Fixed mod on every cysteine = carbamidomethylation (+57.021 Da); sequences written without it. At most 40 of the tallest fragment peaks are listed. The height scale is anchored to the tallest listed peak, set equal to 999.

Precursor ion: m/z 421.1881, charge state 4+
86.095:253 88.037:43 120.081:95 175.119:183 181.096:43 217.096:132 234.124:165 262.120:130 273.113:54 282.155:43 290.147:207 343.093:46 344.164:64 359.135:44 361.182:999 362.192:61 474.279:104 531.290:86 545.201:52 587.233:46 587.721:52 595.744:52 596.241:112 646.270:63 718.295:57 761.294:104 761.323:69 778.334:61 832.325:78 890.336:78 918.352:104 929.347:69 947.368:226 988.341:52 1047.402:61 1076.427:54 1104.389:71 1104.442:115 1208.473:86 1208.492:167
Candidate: NFDNMREDEGLADR (prob. 99%)
PTMs: none
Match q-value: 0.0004
Taxon: Escherichia coli
Observed mass: 1680.723 Da
Explained peaks:
86.095 → imm L/I
120.081 → imm F
175.119 → y1
181.096 → y3++
234.124 → a2
262.120 → b2
290.147 → y2
359.135 → b3-H2O
361.182 → y3
531.290 → y5
761.294 → b6-NH3
778.334 → b6
890.336 → b7-NH3
1208.473 → b10

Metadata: Sample organism: Escherichia coli. Recorded for this sample: extract: phosphopeptide enrichment. Proteins were cut into peptides with trypsin. Mass spectrometer used: TripleTOF 5600.